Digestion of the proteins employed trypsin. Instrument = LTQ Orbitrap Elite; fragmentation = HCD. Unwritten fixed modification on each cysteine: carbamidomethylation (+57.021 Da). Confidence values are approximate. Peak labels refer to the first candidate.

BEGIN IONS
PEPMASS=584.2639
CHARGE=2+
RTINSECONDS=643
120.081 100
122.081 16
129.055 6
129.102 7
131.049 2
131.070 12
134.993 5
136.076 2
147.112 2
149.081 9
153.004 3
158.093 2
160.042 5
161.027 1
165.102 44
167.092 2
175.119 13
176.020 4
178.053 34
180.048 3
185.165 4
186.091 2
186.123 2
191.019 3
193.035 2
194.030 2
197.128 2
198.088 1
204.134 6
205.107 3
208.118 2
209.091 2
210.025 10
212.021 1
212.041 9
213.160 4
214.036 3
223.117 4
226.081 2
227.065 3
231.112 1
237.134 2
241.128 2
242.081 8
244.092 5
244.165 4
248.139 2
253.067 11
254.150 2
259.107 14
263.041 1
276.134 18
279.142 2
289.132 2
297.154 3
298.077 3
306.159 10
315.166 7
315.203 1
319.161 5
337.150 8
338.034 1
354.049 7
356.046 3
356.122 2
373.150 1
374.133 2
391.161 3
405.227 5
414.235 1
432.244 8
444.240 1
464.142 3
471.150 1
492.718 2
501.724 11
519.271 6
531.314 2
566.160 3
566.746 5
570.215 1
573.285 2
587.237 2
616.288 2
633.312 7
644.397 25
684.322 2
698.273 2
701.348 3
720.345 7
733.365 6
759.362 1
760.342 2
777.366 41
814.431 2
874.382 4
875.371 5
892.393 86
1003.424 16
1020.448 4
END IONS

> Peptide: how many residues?
Peptide length = 10 residues.

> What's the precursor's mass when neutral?
1166.513 Da, the result of (m/z minus 1.00728) times 2.

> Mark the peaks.
y1 at 175.119 | y2 at 306.159 | y3 at 405.227 | y4 at 519.271 | y5 at 633.312 | y6 at 720.345 | y7 at 777.366 | y8 at 892.393 | y9 at 1020.448 | b2 at 276.134 | b3 at 391.161 | y1-NH3 at 158.093 | y2-NH3 at 289.132 | y5-NH3 at 616.288 | y7-H2O at 759.362 | y7-NH3 at 760.342 | y8-H2O at 874.382 | y8-NH3 at 875.371 | y9-NH3 at 1003.424 | y9-H2O++ at 501.724 | b2-NH3 at 259.107 | b3-H2O at 373.150 | b3-NH3 at 374.133 | a2 at 248.139 | internal QD at 244.092 | imm. F at 120.081

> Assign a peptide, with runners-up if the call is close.
FQDGSNNVMR [near certain]

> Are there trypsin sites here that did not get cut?
It has none.

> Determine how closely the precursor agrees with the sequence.
We calculate m/z 584.2642, so the error is -0.5 ppm.

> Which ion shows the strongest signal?
Peak m/z 120.081 -> imm. F: the immonium ion of phenylalanine.

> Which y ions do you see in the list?
y1, y2, y3, y4, y5, y6, y7, y8 and y9.